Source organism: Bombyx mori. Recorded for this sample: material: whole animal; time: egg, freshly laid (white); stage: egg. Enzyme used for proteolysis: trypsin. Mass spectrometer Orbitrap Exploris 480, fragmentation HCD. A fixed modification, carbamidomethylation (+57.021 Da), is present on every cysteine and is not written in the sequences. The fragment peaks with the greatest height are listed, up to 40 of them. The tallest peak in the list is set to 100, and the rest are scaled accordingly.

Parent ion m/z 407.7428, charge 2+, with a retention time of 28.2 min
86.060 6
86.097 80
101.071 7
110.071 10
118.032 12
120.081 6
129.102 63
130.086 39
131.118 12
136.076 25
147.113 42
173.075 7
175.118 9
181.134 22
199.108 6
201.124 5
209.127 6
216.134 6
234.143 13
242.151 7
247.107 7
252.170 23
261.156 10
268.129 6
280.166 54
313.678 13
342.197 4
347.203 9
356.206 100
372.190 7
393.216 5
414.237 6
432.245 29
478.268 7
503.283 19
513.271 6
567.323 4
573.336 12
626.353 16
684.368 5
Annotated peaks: 147.11 [y1+ +K]; 261.16 [y2+ +N]; 573.34 [y5+ +AIQ]; 242.15 [b2+ +LQ]; 129.10 [y1-H2O+]; 130.09 [y1-NH3+]; 372.19 [y3-NH3+]; 684.37 [y6-NH3+]; 86.10 [imm L/I]; 101.07 [imm Q]
Possible identities:
1. LQAIQNK [90%]
PTMs: none
Formula: C35H63N11O11
Calculated monoisotopic mass: 813.4709 Da
Error: +0.2 ppm
Explained intensity: 37%